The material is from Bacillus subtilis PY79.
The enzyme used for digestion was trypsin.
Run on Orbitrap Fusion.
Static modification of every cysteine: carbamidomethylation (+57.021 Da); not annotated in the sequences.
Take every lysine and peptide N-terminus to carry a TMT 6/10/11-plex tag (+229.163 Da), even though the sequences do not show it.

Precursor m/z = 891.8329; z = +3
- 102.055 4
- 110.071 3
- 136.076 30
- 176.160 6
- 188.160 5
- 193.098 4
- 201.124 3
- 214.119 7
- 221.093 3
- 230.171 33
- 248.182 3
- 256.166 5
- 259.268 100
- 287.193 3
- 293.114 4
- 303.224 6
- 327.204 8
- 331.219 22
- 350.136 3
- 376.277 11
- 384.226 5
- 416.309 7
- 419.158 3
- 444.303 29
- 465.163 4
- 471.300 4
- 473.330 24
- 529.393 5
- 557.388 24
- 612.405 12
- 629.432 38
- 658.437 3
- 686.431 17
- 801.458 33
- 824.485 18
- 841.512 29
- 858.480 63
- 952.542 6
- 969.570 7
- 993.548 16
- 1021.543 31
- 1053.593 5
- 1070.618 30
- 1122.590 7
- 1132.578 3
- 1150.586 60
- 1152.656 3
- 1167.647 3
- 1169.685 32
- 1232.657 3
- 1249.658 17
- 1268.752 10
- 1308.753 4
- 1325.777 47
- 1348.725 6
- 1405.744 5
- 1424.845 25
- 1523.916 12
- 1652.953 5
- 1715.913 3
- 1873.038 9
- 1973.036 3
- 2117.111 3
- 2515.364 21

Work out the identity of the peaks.
376.277,y1 +K
473.330,y2 +P
629.432,y3 +R
841.512,y5 +PD
969.570,y6 +Q
1070.618,y7 +T
1169.685,y8 +V
1268.752,y9 +V
1325.777,y10 +G
1424.845,y11 +V
1523.916,y12 +V
1652.953,y13 +E
1873.038,y15 +GY
2117.111,y17 +ED
331.219,b1 +T
444.303,b2 +L
557.388,b3 +I
686.431,b4 +E
801.458,b5 +D
858.480,b6 +G
1021.543,b7 +Y
1150.586,b8 +E
1249.658,b9 +V
1348.725,b10 +V
1405.744,b11 +G
612.405,y3-NH3
824.485,y5-NH3
952.542,y6-NH3
1053.593,y7-NH3
1152.656,y8-NH3
1308.753,y10-NH3
1132.578,b8-H2O
303.224,a1
416.309,a2
529.393,a3
658.437,a4
993.548,a7
1122.590,a8
193.098,internal GY-CO
201.124,internal VT
221.093,internal GY
256.166,internal VVG
293.114,internal YE
350.136,internal GYE
465.163,internal EDGY
102.055,immonium E
136.076,immonium Y
230.171,whole tag

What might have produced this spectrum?
TLIEDGYEVVGVVTQPDRPK
Confidence: 0.99

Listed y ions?
y1, y2, y3, y5, y6, y7, y8, y9, y10, y11, y12, y13, y15 and y17.